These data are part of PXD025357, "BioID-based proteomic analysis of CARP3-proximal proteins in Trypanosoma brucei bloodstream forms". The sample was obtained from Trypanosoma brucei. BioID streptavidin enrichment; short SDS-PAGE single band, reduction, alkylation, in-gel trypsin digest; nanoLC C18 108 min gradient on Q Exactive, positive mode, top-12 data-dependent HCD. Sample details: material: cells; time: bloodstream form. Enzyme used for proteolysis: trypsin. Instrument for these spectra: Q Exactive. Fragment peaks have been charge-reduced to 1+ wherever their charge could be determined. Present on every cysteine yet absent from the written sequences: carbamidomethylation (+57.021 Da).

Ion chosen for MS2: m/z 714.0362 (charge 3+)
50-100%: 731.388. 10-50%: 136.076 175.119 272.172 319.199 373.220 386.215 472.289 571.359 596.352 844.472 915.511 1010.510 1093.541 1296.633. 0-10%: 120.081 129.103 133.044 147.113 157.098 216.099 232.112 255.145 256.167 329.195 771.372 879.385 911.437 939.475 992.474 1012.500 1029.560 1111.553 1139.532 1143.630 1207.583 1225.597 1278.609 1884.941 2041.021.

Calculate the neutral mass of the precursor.
2139.087 Da, obtained as 3 × (m/z − 1.00728).

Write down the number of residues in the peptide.
It has 21 residues.

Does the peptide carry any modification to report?
None to report.

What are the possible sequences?
VGVYASHGPAATNALCVVTPR
How sure: confident, 99%

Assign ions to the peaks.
{"a2": 129.103, "immonium C(cam)": 133.044, "immonium Y": 136.076, "b2": 157.098, "y1": 175.119, "int TN": 216.099, "y2-NH3": 255.145, "b3": 256.167, "y2": 272.172, "y3": 373.220, "y4": 472.289, "y5": 571.359, "y6": 731.388, "y7": 844.472, "y8": 915.511, "b10": 939.475, "b11": 1010.510, "y20-NH3^2": 1012.500, "y9": 1029.560, "b12-H2O": 1093.541, "b12": 1111.553, "b13-H2O": 1207.583, "b13": 1225.597, "b14": 1296.633, "y18": 1884.941, "y20": 2041.021}

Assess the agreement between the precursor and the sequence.
The m/z should be 714.0371 in theory, so the error is -1.3 ppm.

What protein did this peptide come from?
Starmaker (Tb03.30P12.690, Q57ZC1), residues 20 to 40.